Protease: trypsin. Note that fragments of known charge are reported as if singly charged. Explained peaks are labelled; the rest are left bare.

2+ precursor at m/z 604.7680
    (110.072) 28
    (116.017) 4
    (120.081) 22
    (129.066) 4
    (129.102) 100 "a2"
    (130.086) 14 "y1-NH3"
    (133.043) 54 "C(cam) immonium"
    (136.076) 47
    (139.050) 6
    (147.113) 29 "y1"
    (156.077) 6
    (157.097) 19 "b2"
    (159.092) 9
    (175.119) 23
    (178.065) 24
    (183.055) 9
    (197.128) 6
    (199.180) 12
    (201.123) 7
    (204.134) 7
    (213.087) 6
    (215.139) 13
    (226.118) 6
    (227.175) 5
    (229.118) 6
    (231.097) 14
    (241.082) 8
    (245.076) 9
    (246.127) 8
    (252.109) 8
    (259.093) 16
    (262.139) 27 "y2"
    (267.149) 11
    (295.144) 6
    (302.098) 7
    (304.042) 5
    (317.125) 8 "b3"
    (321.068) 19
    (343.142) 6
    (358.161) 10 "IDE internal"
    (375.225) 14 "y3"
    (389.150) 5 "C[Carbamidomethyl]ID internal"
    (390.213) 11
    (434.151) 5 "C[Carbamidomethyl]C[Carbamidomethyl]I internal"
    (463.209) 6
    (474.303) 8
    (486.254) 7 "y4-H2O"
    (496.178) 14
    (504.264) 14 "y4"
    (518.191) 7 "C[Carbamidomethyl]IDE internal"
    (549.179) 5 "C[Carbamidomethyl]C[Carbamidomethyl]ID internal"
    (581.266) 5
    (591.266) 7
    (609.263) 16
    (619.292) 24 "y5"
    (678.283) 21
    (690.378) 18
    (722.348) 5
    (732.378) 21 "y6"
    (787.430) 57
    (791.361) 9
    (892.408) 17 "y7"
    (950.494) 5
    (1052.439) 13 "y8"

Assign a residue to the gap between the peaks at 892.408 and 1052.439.
The match is cysteine (C) with carbamidomethylation: gap 160.031, residue mass 160.031.

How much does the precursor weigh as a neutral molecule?
1207.521 Da, found by subtracting 1.00728 from the m/z and multiplying the difference by 2.

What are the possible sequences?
{"GVC[Carbamidomethyl]C[Carbamidomethyl]IDELDK": "very strong"}

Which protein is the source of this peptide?
DNA helicase MCM8 (SFRICE_002031, A0A2H1VYS5, Spodoptera frugiperda), residues 393 to 402; the same sequence is also encoded elsewhere (other genes: 2).

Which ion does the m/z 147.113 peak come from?
The ion observed at m/z 147.113 is y1. It represents the last residue (K), charge 1+.

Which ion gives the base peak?
Assignment for m/z 129.102: a2, i.e. the first 2 residues (GV), charge 1+, minus CO.